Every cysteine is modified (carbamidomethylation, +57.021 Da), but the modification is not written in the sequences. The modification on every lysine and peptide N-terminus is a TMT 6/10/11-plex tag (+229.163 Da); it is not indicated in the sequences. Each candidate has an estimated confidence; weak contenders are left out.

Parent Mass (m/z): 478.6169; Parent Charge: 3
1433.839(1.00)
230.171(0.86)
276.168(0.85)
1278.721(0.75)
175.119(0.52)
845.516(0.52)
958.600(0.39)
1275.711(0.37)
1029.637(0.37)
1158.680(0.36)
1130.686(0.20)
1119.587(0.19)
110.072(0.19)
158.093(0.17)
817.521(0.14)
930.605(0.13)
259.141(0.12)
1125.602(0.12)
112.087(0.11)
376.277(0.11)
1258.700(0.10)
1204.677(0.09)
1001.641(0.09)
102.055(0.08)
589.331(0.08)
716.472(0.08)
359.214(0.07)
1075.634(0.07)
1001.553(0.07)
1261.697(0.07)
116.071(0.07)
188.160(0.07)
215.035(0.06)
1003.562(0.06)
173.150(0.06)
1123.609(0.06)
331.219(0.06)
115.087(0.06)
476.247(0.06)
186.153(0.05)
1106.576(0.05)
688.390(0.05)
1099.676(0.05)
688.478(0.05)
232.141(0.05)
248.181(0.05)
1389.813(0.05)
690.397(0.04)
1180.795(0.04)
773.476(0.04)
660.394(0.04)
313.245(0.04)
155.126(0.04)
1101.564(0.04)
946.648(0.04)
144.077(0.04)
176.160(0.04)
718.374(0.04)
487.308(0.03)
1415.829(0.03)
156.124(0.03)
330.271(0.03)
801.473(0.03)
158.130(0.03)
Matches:
* EKEIAETR - 99%
Chemical formula: C56[13C]8H110N14[15N]2O20
Monoisotopic mass: 1432.8291 Da
Mass error: -0.2 ppm
Explained intensity: 66%
Bonds covered: 7 of 7
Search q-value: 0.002
Source protein: Nucleoprotein TPR (TPR, P12270)
Observed mass: 1432.829 Da
Residues whose order the peaks leave open: none
Fragment matches: immonium E at 102.055, immonium R-NH3 at 112.087, y1-NH3 at 158.093, y1 at 175.119, cleaved tag at 230.171, y2-NH3 at 259.141, y2 at 276.168, a1 at 331.219, b1 at 359.214, y4 at 476.247, int KE at 487.308, y5 at 589.331, a2 at 688.478, b2 at 716.472, y6 at 718.374, a3 at 817.521, b3 at 845.516, a4 at 930.605, b4 at 958.600, a5 at 1001.641, b5 at 1029.637, y7 at 1075.634, a6 at 1130.686, b6 at 1158.680, parent at 1433.839

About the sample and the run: The sample was prepared from Homo sapiens. Sample details: strain: iPSC line with NKX2-1 GFP and SFTPC tdTomato reporters; material: iPSC-derived alveolar epithelial type 2 cells; genotype: doxycycline-inducible KRAS G12D in AAVS1; extract: whole proteome; tmt mix: doxycycline vs vehicle. The digest was prepared with trypsin. Instrument | Q Exactive HF-X. Fragments with a clear isotope pattern were recalculated as singly charged ions.